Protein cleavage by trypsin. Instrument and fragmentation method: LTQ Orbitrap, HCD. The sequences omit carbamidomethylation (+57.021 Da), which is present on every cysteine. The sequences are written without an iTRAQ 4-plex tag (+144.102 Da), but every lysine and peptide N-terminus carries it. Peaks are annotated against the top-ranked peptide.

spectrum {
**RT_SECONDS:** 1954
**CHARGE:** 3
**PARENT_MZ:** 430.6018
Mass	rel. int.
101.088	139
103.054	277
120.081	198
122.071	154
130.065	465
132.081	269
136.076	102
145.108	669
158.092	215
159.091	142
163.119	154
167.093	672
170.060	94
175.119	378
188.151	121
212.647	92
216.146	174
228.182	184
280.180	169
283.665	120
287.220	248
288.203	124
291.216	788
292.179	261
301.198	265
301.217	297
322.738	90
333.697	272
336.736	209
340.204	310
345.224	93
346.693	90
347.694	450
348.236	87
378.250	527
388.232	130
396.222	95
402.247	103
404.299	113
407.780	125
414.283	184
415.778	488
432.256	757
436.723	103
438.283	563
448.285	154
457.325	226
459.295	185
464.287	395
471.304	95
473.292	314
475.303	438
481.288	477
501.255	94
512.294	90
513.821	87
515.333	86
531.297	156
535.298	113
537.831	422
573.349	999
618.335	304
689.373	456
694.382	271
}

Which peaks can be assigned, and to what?
175.119 y1 +R, 345.224 y3 +VA, 432.256 y4 +S, 618.335 y5 +W, 689.373 y6 +A, 481.288 y7++ +K, 537.831 y8++ +L, 216.146 b1 +A, 301.217 b3++ +LK, 336.736 b4++ +A, 473.292 b6++ +WS, 158.092 y1-NH3, 464.287 b6-H2O++, 513.821 b7-H2O++, 188.151 a1, 457.325 internal-LKA, 159.091 imm. W, 145.108 cleaved tag

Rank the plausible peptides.
ALKAWSVAR, 99%

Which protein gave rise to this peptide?
Albumin (ALB, P02769, Bos taurus), residues 233 to 241.

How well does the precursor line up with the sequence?
That is an error of -1.8 ppm, since the calculated m/z is 430.6026.

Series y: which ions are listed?
y1, y3, y4, y5, y6, y7 and y8.

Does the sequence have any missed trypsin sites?
1; cleavage was missed after K3.